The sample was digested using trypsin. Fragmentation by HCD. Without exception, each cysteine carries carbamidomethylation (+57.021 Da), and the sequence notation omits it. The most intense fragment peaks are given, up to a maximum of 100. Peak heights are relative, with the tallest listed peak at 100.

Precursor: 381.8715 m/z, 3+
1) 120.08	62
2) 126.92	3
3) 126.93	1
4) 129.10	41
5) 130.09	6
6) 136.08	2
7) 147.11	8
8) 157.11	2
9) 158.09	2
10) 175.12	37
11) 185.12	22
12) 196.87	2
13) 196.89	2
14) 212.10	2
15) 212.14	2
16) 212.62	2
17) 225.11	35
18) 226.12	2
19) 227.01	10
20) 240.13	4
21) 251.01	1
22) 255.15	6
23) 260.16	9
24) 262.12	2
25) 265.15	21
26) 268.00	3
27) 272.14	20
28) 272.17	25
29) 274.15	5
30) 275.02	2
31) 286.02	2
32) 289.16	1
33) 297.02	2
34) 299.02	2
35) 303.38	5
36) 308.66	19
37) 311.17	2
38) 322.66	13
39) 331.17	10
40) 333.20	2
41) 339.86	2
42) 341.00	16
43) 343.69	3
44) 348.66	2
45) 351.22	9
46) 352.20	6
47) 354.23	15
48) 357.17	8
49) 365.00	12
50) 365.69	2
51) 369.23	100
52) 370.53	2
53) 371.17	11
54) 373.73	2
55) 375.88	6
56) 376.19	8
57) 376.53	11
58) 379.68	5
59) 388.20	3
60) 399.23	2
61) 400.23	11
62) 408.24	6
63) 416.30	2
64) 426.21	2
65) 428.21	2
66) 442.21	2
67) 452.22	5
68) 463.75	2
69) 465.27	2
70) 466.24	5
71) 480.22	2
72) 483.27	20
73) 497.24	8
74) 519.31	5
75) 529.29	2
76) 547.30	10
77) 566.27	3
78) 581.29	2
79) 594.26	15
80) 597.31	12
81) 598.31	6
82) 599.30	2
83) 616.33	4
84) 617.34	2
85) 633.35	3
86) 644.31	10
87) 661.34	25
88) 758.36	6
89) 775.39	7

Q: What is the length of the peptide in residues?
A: It contains 9 residues.

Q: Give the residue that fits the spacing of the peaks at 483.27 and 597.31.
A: The observed gap, 114.04, agrees with the residue mass of asparagine (N), 114.04.

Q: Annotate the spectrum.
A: y1 +R at 175.12; y2 +P at 272.17; y3 +P at 369.23; y3^2 at 185.12; y4 +N at 483.27; y5 +N at 597.31; b2 +RD at 272.14; b3 +K at 400.23; b4 +F at 547.30; b4^2 at 274.15; b5 +N at 661.34; b5^2 at 331.17; b6 +N at 775.39; b6^2 at 388.20; y1-H2O at 157.11; y1-NH3 at 158.09; y2-NH3 at 255.15; y3-H2O at 351.22; y3-NH3 at 352.20; y4-NH3 at 466.24; b4-H2O at 529.29; b4-H2O^2 at 265.15; b5-NH3 at 644.31; b5-NH3^2 at 322.66; b6-NH3 at 758.36; b6-NH3^2 at 379.68; b7-NH3^2 at 428.21; a4 at 519.31; a5 at 633.35; prec-NH3^3 at 376.19; int. NP at 212.10; int. FN at 262.12; immonium F at 120.08; prec-NH3^3 M+1 at 376.53

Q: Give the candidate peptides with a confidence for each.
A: RDKFNNPPR (confidence 99%)

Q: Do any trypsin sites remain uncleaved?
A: 2 missed, following R1 and K3.